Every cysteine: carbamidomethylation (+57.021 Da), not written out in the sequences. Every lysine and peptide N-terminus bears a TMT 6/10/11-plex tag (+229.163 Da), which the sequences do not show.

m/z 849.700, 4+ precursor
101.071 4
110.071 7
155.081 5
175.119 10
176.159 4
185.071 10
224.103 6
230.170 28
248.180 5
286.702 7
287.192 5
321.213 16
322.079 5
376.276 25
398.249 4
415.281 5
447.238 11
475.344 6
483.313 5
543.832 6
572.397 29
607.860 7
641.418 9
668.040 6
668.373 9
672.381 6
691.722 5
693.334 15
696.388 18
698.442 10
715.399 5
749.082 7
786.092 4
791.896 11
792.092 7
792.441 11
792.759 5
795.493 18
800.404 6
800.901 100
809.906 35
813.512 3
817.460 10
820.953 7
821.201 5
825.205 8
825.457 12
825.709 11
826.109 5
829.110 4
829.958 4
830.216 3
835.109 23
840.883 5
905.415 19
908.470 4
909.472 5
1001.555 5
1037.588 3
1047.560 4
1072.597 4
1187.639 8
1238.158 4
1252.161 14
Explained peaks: y1 +K (376.276), y2 +V (475.344), y3 +P (572.397), y3 2+ (286.702), y6 2+ +PGS(ph) (447.238), b3 2+ +KLE (415.281), b5 2+ +QE (543.832), b6 2+ +Q (607.860), b7 2+ +E (672.381), b11 2+ (1001.555), b11 3+ (668.040), b12 3+ +A (691.722), b13 2+ +A (1072.597), b13 3+ (715.399), b14 3+ +T (749.082), b15 2+ +E (1187.639), b15 3+ (792.092), b16 2+ +E (1252.161), b16 3+ (835.109), y4-H3PO4 (641.418), y4-H3PO4 2+ (321.213), y5-H3PO4 (698.442), y6-H3PO4 (795.493), y6-H3PO4 2+ (398.249), p-H3PO4 4+ (825.205), PGS(ph) internal (322.079), Q immonium (101.071), intact tag (230.170), b11 3+ M+1 (668.373), p-H3PO4 4+ M+1 (825.457), p-H3PO4 4+ M+2 (825.709)
Leading candidate: KLEQEQEGEKDAATEEPGS(ph)PVK [almost certain, 99%]
Chemical formula: C132[13C]16H244N31[15N]4O52P | Explained intensity: 48% | Residues whose order the peaks leave open: K1-E3, Q4-E5, G8-D11, P17-S19

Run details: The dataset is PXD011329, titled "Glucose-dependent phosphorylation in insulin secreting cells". Organism(s): Rattus norvegicus. RIPA lysis, TCEP reduction, iodoacetamide alkylation, methanol/chloroform precipitation, trypsin/LysC digestion, TMT10plex labelling and pooling, TiO2 phosphopeptide enrichment; nano RP-LC MS/MS on an LTQ Orbitrap Elite with C18 PepMap columns. Experimental condition: strain: INS-1E; material: cell lysate; medium: Krebs-Ringer bicarbonate HEPES buffer; extract: TiO2 phosphopeptide-enriched; multiplexed conditions: high glucose 16.7 mM and low glucose 2.5 mM at 5, 30 and 60 min. Cleaved with trypsin. Run on LTQ Orbitrap Elite.